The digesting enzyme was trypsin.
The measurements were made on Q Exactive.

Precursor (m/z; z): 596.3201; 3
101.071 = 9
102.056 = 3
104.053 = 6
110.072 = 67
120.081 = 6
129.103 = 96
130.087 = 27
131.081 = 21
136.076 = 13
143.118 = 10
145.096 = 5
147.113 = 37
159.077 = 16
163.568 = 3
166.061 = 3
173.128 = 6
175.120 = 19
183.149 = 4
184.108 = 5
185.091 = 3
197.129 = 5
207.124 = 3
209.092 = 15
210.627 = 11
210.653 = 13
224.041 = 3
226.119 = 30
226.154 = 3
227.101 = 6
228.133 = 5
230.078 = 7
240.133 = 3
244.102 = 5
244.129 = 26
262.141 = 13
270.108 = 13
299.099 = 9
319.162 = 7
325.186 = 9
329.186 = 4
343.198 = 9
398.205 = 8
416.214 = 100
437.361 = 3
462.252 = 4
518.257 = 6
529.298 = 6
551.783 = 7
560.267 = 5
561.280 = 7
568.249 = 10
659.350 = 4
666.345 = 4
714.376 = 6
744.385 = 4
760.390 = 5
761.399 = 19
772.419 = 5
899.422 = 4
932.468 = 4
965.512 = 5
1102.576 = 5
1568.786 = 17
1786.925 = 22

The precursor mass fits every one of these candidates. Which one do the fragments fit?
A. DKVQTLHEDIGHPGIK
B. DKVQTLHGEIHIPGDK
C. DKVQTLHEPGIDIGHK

Option: B; peptide: DKVQTLHGEIHIPGDK.

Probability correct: 99%
Fragment assignments:
| m/z | ion |
|---|---|
| 101.071 | imm Q |
| 102.056 | imm E |
| 110.072 | imm H |
| 129.103 | y1-H2O |
| 130.087 | y1-NH3 |
| 147.113 | y1 |
| 226.119 | b2-H2O |
| 227.101 | b2-NH3 |
| 228.133 | internal VQ |
| 244.129 | b2 |
| 262.141 | y2 |
| 270.108 | internal PGD |
| 319.162 | y3 |
| 325.186 | b3-H2O |
| 343.198 | b3 |
| 398.205 | y4-H2O |
| 416.214 | y4 |
| 529.298 | y5 |
| 551.783 | y10(2+) |
| 714.376 | y13-NH3(2+) |
| 772.419 | y14(2+) |
| 965.512 | y9 |
| 1102.576 | y10 |